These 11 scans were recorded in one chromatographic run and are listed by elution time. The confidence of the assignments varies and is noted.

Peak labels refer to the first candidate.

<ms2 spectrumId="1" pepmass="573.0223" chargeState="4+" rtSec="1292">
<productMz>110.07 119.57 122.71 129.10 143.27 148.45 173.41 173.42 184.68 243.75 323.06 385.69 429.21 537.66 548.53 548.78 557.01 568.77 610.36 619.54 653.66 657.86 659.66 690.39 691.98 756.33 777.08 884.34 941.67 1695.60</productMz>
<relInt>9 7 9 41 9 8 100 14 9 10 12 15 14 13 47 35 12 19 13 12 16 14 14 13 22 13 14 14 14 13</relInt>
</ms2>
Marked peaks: nothing assigned
Sequence: none found

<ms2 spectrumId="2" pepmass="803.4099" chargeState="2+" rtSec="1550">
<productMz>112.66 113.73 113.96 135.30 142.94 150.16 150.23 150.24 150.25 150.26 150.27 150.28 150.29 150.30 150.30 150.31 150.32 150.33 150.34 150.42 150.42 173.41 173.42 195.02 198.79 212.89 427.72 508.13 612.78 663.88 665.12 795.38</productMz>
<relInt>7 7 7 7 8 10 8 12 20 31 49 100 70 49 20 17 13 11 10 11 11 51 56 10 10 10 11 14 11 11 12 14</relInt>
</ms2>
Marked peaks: y7+ 795.38
Sequence: EIMPRALVASM[+15.9949]ESR
How sure: 0.50
Alternative assignments: EIM[+15.9949]PRALVASMESR 0.05; another sequence or form 0.45
Too few site-determining ions to place the modification firmly.

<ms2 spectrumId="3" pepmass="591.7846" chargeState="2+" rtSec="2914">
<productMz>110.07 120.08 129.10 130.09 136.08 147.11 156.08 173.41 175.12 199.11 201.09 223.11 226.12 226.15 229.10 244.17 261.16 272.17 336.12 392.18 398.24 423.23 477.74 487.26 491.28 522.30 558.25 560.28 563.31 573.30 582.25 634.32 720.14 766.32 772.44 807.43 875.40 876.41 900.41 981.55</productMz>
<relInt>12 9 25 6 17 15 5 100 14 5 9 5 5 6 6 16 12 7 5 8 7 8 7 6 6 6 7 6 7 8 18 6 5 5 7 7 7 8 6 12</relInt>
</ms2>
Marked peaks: nothing assigned
Sequence: no peptide assigned

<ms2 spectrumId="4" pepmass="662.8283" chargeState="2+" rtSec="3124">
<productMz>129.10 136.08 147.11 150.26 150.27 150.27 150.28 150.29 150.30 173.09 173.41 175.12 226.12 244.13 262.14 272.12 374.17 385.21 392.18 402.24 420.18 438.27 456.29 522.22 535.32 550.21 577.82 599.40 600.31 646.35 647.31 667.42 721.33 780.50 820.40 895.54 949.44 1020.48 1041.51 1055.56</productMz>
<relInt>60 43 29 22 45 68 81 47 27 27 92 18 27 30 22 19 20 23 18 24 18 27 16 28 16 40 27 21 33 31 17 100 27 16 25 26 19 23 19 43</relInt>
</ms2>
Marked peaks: nothing assigned
Sequence: none found

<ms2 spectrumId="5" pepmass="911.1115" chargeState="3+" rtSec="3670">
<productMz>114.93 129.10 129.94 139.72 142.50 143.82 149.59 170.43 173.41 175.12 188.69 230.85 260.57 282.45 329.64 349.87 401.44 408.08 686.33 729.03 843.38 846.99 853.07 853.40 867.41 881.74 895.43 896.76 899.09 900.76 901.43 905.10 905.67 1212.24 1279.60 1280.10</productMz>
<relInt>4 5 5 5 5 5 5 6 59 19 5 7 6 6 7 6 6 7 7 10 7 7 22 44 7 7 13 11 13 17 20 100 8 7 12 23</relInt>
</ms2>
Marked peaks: nothing assigned
Sequence: none found

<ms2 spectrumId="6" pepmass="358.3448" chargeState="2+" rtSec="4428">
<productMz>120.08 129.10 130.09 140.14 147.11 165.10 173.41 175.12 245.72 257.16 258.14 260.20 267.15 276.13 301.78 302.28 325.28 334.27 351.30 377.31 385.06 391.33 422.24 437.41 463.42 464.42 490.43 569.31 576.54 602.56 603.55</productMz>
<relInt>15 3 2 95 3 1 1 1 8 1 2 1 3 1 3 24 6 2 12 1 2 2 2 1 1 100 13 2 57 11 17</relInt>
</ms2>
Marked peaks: nothing assigned
Sequence: unidentified

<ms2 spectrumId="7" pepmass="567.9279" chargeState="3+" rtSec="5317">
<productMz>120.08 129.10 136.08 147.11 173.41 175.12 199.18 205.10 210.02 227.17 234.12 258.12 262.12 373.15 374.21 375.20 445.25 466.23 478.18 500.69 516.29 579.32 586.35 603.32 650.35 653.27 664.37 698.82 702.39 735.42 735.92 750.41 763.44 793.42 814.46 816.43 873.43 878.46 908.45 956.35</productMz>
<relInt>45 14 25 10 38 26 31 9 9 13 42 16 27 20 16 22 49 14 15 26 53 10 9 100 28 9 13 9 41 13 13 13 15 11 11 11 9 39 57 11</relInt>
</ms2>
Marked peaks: nothing assigned
Sequence: not identified

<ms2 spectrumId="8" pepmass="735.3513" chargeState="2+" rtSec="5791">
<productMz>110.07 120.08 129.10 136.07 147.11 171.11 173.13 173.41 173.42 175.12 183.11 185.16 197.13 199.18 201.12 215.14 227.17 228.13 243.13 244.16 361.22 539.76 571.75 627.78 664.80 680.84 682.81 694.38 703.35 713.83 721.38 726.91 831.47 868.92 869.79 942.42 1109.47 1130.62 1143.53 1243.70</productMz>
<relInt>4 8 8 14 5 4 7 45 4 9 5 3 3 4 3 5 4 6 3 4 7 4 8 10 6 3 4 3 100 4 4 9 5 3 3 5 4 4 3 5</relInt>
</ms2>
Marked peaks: nothing assigned
Sequence: no reliable match

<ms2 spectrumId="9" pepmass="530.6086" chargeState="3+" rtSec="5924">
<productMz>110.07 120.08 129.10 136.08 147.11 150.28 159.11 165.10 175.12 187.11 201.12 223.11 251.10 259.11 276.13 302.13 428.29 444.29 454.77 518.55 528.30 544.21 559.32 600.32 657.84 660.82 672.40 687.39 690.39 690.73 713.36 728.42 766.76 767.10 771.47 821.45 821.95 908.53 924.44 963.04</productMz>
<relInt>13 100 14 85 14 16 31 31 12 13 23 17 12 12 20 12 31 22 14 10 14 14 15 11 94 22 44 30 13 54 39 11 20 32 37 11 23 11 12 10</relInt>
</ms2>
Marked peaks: nothing assigned
Sequence: not identified

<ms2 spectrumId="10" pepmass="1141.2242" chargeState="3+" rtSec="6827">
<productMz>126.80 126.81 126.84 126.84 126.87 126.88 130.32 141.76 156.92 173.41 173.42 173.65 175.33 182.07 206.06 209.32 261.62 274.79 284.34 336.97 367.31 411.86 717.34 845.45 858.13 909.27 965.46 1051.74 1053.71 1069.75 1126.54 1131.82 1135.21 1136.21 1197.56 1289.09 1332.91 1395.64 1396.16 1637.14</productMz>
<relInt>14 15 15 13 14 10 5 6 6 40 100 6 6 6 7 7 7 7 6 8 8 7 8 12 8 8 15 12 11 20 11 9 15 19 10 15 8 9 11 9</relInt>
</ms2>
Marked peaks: nothing assigned
Sequence: no reliable match

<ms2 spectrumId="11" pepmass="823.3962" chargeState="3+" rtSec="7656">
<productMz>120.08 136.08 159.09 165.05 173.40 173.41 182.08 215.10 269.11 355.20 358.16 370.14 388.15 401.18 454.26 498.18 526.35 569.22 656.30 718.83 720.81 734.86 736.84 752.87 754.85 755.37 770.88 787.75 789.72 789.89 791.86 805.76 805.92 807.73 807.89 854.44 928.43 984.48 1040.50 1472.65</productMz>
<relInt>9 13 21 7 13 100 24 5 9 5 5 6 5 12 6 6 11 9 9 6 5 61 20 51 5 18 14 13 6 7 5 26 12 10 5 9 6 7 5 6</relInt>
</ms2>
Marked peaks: nothing assigned
Sequence: unassigned

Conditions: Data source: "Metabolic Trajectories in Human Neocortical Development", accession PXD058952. Organism: Homo sapiens. Digestion of the proteins employed trypsin. Which instrument and fragmentation? Orbitrap Fusion and HCD.